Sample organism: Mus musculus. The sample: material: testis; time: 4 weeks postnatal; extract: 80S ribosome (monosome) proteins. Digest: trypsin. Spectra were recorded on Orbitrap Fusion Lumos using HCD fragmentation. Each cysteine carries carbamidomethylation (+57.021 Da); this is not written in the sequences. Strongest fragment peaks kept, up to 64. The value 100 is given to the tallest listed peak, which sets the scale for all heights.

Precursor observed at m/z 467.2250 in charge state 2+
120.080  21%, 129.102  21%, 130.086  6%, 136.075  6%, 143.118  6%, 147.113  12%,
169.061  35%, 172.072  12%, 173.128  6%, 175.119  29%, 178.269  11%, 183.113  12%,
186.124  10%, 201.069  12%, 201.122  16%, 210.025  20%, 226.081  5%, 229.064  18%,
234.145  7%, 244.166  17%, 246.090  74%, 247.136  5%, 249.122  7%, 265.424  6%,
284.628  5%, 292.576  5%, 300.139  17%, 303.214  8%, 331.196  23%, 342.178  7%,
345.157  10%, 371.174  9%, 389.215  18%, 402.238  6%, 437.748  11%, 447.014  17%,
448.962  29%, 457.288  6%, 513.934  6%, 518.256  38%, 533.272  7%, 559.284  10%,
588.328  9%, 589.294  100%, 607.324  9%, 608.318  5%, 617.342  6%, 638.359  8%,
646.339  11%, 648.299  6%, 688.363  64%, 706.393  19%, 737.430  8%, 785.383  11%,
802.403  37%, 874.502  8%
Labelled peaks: 175.119 -> y1; 389.215 -> y3; 518.256 -> y4; 589.294 -> y5; 688.363 -> y6; 802.403 -> y7; 246.090 -> b2; 345.157 -> b3; 785.383 -> y7-NH3; 229.064 -> b2-NH3
Leading candidate: MNVAEVDR
Confidence: 99%
Competing matches: -
PTMs: none; Error: -3.3 ppm; Bonds covered: 6 of 7; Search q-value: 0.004; Neutral mass: 932.435 Da; Stretches of unproven order: V6-D7